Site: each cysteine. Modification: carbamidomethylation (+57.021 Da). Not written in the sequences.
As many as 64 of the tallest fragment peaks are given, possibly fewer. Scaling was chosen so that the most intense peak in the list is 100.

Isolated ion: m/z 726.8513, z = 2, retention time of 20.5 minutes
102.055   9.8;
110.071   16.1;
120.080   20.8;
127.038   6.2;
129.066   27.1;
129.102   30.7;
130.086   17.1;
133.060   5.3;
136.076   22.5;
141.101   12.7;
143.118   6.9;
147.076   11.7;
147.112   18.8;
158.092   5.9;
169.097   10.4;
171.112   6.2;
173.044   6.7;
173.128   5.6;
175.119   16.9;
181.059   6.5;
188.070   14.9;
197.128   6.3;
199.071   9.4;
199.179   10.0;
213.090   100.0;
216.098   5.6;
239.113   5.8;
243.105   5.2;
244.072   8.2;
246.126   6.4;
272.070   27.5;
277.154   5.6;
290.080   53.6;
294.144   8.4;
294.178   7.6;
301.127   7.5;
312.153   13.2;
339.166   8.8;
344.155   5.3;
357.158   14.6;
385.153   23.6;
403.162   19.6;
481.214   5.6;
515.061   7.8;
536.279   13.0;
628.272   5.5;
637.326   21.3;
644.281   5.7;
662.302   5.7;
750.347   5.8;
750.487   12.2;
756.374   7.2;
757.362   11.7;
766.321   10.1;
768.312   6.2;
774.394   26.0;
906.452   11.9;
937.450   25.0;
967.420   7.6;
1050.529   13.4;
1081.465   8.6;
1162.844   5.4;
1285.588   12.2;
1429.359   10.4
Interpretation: ECIIYHTNQFK - almost certain
Modified residues: only the fixed ones; Elemental formula: C65H97N17O19S; Calculated mass: 1451.6867 Da; Precursor mass error: +0.9 ppm; Matched intensity: 46%; Backbone bonds with an ion: 7 of 10; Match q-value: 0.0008; Measured neutral mass: 1451.688 Da
Fragment ions: 290.080 = b2; 129.102 = y1-H2O; 272.070 = b2-H2O; 937.450 = y7; 385.153 = b3-H2O; 136.076 = immonium Y; 637.326 = y5; 120.080 = immonium F; 403.162 = b3; 147.112 = y1; 130.086 = y1-NH3; 110.071 = immonium H; 1050.529 = y8; 536.279 = y4; 757.362 = y6-NH3; 102.055 = a1; 294.178 = y2; 301.127 = int. YH; 756.374 = y6-H2O; 239.113 = int. HT; 481.214 = int. HTNQ; 277.154 = y2-NH3; 216.098 = int. TN; 344.155 = int. TNQ; 243.105 = int. NQ

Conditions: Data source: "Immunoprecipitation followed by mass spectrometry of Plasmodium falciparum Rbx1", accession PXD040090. In terms of species, the sample is from Plasmodium falciparum 3D7. Recorded for this sample: treatment: Myc-Trap immunoprecipitation; extract: anti-Myc immunoprecipitate eluate. The enzyme used for digestion was trypsin. Mass spectrometer: Q Exactive HF. Fragmentation method: HCD.